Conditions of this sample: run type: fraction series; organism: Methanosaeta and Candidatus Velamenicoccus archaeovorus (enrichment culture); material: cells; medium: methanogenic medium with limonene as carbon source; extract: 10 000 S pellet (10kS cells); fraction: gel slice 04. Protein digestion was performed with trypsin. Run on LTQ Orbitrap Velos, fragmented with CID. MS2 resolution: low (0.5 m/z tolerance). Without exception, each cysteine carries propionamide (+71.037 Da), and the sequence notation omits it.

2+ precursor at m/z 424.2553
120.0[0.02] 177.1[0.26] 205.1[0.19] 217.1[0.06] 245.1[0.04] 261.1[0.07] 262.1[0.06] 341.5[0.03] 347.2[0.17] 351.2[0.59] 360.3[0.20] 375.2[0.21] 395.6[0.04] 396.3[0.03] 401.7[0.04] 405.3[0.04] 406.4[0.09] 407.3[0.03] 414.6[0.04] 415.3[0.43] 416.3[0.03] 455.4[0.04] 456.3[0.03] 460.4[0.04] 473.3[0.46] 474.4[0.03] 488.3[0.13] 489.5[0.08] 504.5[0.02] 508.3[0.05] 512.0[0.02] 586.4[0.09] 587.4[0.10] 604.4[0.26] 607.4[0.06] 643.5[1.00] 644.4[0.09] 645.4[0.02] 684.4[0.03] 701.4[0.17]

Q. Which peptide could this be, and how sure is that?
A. GFGILVNK (very strong, 99%)

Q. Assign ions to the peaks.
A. 120.0 F immonium | 177.1 a2+ | 205.1 b2+ | 261.1 y2+ | 262.1 b3+ | 347.2 a4+ | 360.3 y3+ | 375.2 b4+ | 415.3 parent-H2O++ | 460.4 a5+ | 473.3 y4+ | 474.4 y4+ isotope | 488.3 b5+ | 586.4 y5+ | 587.4 b6+ | 643.5 y6+ | 644.4 y6+ isotope | 684.4 b7-NH3+ | 701.4 b7+

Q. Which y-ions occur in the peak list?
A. y2, y3, y4, y5 and y6.

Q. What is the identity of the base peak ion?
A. At m/z 643.5: y6+, corresponding to the last 6 residues (GILVNK), charge 1+.

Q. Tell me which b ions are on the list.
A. b2, b3, b4, b5, b6 and b7.